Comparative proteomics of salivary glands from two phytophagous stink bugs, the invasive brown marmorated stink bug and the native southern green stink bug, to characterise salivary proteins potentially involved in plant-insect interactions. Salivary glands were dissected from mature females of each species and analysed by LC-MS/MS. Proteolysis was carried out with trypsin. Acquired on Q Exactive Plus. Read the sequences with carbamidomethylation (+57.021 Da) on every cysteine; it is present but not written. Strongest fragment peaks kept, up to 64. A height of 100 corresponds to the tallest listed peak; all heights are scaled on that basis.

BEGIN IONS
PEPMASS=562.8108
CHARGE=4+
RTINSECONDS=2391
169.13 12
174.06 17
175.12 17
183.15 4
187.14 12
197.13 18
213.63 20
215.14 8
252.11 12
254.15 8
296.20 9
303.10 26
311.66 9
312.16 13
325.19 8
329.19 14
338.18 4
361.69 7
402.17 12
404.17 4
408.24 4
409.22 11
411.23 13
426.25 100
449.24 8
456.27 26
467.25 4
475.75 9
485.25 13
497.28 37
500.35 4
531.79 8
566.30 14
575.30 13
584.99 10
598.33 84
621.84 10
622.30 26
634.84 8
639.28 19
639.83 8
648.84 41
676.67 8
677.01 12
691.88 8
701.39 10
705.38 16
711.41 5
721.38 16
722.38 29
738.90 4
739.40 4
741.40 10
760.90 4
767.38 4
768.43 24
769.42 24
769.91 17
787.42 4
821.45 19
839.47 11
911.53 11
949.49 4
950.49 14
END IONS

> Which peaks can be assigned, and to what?
175.12 is y1+ +R, 329.19 is y3+ +PG, 426.25 is y4+ +P, 213.63 is y4++, 497.28 is y5+ +A, 598.33 is y6+ +T, 711.41 is y7+ +I, 768.43 is y8+ +G, 839.47 is y9+ +A, 252.11 is b2+ +HN, 639.28 is b7+, 767.38 is b8+ +K, 531.79 is b11++ +PVV, 575.30 is b12++ +S, 648.84 is b13++ +F, 705.38 is b14++ +I, 408.24 is y4-H2O+, 409.22 is y4-NH3+, 821.45 is y9-H2O+, 566.30 is b12-H2O++, 639.83 is b13-H2O++, 169.13 is internal-PV-CO, 187.14 is internal-IT-CO, 197.13 is internal-PV, 215.14 is internal-IT, 296.20 is internal-PVV

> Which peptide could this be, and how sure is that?
HNTGTGAKPVVSFIAGITAPPGR
Chance of being right: 0.99

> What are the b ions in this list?
b2, b7, b8, b11, b12, b13 and b14.

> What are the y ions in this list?
y1, y3, y4, y5, y6, y7, y8 and y9.

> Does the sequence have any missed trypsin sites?
Missed cleavages: none.